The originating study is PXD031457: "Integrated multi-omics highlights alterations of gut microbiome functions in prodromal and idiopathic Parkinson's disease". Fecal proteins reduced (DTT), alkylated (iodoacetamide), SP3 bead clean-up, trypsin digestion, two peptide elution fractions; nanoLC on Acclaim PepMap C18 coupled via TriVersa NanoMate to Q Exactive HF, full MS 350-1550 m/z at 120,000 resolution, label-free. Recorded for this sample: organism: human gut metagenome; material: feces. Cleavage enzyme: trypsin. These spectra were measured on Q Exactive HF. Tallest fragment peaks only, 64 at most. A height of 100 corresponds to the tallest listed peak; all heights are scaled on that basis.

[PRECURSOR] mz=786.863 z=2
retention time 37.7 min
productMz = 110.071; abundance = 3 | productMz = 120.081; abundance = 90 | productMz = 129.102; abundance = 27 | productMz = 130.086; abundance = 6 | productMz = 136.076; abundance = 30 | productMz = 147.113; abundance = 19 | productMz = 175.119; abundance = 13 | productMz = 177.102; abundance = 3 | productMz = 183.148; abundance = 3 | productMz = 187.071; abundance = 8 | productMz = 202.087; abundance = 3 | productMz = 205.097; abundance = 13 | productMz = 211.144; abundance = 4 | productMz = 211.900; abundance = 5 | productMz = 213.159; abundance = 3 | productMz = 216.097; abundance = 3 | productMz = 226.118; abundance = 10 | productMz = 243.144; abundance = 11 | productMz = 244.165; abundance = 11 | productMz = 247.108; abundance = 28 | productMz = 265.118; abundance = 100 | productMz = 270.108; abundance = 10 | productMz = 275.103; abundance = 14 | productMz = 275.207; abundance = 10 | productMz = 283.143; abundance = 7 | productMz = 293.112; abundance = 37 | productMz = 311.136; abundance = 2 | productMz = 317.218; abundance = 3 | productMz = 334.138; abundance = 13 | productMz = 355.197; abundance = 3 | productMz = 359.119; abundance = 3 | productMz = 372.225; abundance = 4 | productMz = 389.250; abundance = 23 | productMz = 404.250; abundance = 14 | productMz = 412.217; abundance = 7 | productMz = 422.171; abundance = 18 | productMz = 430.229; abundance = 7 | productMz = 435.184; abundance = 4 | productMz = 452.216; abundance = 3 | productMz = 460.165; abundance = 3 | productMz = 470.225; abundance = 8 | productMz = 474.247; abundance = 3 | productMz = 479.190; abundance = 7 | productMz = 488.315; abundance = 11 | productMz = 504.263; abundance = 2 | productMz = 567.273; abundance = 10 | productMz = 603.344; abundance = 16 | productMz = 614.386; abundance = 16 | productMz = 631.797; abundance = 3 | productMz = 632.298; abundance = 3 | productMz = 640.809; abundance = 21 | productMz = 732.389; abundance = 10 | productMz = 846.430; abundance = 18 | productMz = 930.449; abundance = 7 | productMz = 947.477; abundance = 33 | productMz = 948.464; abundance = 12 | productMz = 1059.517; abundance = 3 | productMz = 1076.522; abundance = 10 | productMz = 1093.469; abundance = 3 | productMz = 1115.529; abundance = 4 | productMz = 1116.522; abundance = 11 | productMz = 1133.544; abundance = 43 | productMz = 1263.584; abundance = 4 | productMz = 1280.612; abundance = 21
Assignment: EYFGETNEDVNKK (prob. 99%)
Modifications: none | Molecular formula: C68H101N17O26 | Monoisotopic mass: 1571.7104 Da | Backbone bonds with an ion: 11 of 12 | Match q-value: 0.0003 | Order not fixed by the main ion series: E1-Y2
Peak annotations: a2 265.118, imm(F) 120.081, y10 1133.544, b2 293.112, y8 947.477, imm(Y) 136.076, y1-18 129.102, y3 389.250, y11(2+) 640.809, y11 1280.612, y1 147.113, y7 846.430, b3-18 422.171, y5 603.344, b2-18 275.103, FG internal 205.097, FGE internal 334.138, y4 488.315, NK internal 243.144, y10-17 1116.522, y10(2+) 567.273, y2 275.207, y9 1076.522, y6 732.389, GE internal 187.071, b4-18 479.190, y8-17 930.449, y1-17 130.086, y10-18 1115.529, y3-17 372.225, FGET internal 435.184, y11-17 1263.584, y8(2+) 474.247, y11-17(2+) 632.298, FG-28 internal 177.102, TN internal 216.097, NED internal 359.119, TNED internal 460.165